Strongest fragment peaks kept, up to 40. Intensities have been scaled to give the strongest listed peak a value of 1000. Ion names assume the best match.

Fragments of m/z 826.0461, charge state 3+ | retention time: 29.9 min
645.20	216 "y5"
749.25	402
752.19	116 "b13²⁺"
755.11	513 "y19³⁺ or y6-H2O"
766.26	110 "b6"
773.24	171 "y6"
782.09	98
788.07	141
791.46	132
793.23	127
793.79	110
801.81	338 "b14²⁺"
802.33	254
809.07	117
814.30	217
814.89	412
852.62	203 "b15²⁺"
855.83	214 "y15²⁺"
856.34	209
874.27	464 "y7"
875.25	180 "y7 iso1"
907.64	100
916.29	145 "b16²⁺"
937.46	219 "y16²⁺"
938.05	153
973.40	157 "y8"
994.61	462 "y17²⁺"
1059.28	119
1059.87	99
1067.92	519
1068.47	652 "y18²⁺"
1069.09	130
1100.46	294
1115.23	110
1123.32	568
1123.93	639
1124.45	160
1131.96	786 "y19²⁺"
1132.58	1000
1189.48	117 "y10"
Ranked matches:
1. NVQFNYPHTSVTDVTQNNFHN (prob. 0.99)
Modified residues: none
Chemical formula: C108H154N32O36
Calculated monoisotopic mass: 2475.1203 Da
Mass error: -1.6 ppm
Intensity explained: 45%
Backbone bonds with an ion: 10 of 20
Source protein: Inter-alpha-trypsin inhibitor heavy chain H2 (ITIH2, P19823)
Residues: 500-520
Protein's organism: Homo sapiens
Order taken from the database: N1-V2, P7-V11, T12-D13, N17-N21

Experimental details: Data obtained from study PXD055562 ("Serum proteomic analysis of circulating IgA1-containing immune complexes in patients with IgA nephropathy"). Species: Homo sapiens. The study asks which serum proteins travel with IgA1 in circulating immune complexes in IgA nephropathy. Serum IgA1 from patients and healthy controls was purified and separated by size exclusion chromatography into three molecular forms: immune complexes, polymeric IgA1 and monomeric IgA1. Each form was proteolytically digested and its proteome profiled by LC-MS. The sample was digested using trypsin. Instrument | LTQ Orbitrap Velos. The fragment scans are low resolution (about ±0.5 m/z).